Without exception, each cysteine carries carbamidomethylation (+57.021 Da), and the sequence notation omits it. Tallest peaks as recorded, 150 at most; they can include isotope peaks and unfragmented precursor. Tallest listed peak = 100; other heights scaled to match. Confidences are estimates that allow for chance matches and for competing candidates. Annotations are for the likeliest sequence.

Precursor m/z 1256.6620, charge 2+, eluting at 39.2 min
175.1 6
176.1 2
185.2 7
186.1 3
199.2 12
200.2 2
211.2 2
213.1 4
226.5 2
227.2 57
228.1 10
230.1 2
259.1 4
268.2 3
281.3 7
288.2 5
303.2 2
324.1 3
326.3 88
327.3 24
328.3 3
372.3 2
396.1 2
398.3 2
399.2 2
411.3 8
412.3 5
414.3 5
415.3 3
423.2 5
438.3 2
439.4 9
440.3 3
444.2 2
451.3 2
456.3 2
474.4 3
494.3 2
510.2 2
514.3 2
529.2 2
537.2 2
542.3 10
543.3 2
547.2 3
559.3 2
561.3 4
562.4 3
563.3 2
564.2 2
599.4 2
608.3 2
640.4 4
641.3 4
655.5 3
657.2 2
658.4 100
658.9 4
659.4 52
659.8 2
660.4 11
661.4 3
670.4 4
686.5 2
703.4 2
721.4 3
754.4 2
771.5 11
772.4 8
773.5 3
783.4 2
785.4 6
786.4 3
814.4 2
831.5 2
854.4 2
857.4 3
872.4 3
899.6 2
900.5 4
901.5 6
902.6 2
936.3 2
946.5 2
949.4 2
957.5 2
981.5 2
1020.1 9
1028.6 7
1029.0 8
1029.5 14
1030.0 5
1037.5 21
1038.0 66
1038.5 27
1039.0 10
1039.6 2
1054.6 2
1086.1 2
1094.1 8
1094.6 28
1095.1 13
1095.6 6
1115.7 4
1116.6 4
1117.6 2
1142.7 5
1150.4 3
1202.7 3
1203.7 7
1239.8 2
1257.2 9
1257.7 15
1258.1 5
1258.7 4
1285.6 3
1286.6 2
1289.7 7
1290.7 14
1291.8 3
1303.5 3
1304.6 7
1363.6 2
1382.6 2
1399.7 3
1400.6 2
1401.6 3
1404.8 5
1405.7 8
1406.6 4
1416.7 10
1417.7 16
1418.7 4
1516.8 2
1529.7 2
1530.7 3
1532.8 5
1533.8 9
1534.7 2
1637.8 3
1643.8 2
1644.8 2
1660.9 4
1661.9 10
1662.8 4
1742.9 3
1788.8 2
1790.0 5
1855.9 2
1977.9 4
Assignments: [(175.1, "y1 +R"), (288.2, "y2 +I"), (474.4, "y3 +W"), (561.3, "y4 +S"), (658.4, "y5 +P"), (771.5, "y6 +I"), (900.5, "y7 +E"), (1028.6, "y8 +Q"), (1115.7, "y9 +S"), (1202.7, "y10 +S"), (1289.7, "y11 +S"), (1404.8, "y12 +D"), (1532.8, "y13 +Q"), (1660.9, "y14 +Q"), (1037.5, "y18++"), (1094.1, "y19++ +I"), (227.2, "b2 +II"), (326.3, "b3 +V"), (439.4, "b4 +I"), (456.3, "y3-H2O"), (640.4, "y5-H2O"), (641.3, "y5-NH3"), (754.4, "y6-NH3"), (199.2, "a2"), (411.3, "a4"), (440.3, "b4 isotope")]
Candidates:
* IIVIPSTQQQDSSSQEIPSWIR - highly likely
PTMs: none; Molecular formula: C110H178N30O37; Precursor mass error: +5.0 ppm; Share of listed intensity explained: 36%; Bond coverage: 17 of 21; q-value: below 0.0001; Protein: Secreted periplasmic Zn-dependent protease (Nmar_1647, A9A1M8); Location: 479-500; Organism: Nitrosopumilus maritimus; Residues the ladder does not order: P5-Q8

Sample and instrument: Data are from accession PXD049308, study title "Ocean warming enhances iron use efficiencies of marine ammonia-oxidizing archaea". Organism: Nitrosopumilus maritimus SCM1. Sample conditions: strain: SCM1; material: whole cells; medium: trace metal clean medium with 1 mM ammonia. The digestion used trypsin. Mass spectrometer used: Orbitrap Fusion. The fragment scans are low resolution (about ±0.5 m/z).